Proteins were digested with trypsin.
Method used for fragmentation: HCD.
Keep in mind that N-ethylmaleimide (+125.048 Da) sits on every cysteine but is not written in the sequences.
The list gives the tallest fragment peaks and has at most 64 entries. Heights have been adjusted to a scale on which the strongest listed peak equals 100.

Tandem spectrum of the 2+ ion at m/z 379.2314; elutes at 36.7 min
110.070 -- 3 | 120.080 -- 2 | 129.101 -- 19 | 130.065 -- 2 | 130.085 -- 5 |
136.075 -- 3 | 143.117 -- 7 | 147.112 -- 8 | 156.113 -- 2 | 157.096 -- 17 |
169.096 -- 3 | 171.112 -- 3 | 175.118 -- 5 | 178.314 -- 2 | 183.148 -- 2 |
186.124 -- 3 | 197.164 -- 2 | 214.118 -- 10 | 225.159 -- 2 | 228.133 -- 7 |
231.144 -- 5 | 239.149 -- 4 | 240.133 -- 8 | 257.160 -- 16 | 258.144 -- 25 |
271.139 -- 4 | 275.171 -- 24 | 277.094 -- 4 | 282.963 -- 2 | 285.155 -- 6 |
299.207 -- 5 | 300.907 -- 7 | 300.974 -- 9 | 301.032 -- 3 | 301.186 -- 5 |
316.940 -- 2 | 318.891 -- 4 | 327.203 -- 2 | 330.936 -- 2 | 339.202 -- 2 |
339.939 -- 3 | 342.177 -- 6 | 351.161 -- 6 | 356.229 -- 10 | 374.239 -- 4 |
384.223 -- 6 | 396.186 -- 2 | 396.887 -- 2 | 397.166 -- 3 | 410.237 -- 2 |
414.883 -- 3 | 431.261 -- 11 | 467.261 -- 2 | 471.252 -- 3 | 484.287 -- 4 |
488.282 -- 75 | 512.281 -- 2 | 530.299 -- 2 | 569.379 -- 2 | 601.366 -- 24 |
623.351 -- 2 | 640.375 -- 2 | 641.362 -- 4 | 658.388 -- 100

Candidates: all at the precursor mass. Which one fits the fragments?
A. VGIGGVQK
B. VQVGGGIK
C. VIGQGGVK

Candidate A, VGIGGVQK. In terms of matched b and y ions, the counts are 11 for A, 7 for B and 4 for C.

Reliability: 0.99
Fragment annotation:
129.101 a2
130.085 y1-NH3
143.117 internal GI-CO
147.112 y1
157.096 b2
171.112 internal GI
214.118 internal GGV
228.133 internal VQ
257.160 y2-H2O
258.144 y2-NH3
275.171 y2
285.155 internal GVQ
299.207 a4
301.186 y6²⁺
327.203 b4
342.177 internal GGVQ
356.229 y3-H2O
374.239 y3
384.223 b5
431.261 y4
471.252 y5-NH3
488.282 y5
601.366 y6
641.362 y7-NH3
658.388 y7